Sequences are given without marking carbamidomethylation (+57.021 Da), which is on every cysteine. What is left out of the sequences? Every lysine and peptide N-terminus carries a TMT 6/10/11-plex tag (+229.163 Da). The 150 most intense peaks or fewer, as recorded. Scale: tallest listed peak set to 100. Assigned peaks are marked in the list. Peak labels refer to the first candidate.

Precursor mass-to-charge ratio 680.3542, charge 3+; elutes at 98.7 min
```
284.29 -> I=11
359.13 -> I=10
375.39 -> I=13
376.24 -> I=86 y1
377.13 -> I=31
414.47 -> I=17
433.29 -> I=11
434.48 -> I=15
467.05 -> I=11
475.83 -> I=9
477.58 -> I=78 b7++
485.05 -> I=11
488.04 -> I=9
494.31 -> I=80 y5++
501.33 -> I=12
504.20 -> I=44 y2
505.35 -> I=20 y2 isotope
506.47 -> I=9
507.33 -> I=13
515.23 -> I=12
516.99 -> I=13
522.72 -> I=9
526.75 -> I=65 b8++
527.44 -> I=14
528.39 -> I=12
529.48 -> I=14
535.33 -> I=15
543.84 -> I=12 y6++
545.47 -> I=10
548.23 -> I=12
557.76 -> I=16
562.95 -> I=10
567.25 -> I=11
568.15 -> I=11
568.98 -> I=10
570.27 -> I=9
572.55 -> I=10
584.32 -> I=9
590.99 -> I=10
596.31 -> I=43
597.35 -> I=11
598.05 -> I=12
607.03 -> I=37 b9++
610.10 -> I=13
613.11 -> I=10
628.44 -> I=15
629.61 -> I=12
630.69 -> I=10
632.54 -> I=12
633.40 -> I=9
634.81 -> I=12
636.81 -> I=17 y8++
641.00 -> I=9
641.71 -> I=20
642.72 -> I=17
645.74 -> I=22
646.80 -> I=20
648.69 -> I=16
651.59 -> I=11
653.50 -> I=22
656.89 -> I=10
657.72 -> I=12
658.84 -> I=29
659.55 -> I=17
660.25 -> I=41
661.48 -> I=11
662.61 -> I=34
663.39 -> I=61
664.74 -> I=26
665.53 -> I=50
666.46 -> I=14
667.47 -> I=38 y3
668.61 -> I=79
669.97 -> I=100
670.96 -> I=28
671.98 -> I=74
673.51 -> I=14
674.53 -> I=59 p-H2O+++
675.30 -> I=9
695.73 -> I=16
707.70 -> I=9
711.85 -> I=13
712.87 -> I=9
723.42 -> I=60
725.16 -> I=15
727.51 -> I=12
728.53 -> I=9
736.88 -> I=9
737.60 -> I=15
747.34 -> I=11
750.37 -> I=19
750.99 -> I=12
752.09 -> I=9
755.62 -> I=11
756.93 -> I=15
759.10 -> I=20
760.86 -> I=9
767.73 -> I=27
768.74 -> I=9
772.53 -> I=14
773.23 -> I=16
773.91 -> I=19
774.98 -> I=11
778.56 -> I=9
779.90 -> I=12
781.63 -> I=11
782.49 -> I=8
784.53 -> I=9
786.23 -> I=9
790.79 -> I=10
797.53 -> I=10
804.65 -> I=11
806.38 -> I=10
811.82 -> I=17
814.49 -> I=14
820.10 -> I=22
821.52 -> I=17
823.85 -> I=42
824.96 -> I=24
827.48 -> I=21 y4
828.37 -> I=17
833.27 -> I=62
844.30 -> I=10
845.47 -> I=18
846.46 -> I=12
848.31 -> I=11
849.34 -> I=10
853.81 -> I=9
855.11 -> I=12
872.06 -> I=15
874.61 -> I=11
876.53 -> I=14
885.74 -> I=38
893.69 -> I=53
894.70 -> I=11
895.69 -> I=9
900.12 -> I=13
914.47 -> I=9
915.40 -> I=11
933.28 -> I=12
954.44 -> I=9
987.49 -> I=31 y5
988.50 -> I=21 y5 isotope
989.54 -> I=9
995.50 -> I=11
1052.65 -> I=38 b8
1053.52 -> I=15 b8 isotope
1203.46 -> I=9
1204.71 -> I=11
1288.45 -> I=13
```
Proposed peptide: FPPVPDAVCCYQK
Reliability: high
Modifications: only the fixed ones
Chemical formula: C87[13C]8H145N19[15N]2O24S2
Calculated mass: 2038.0422 Da
Precursor error: -0.7 ppm
Intensity explained: 22%
Bond coverage: 7 of 12
Protein: E3 ubiquitin-protein ligase TTC3 (Ttc3, O88196)
Measured neutral mass: 2038.041 Da
Residues the ladder does not order: F1-P5, D6-A7

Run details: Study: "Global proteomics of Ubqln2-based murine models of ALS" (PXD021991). Organisms in this study: Homo sapiens and Mus musculus. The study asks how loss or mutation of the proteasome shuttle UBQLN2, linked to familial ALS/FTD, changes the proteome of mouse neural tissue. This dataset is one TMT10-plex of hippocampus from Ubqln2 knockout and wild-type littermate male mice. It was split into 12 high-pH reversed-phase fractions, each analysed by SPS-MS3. The enzyme used for digestion was trypsin. Fragmentation was carried out by CID. Fragment tolerance: 0.5 m/z.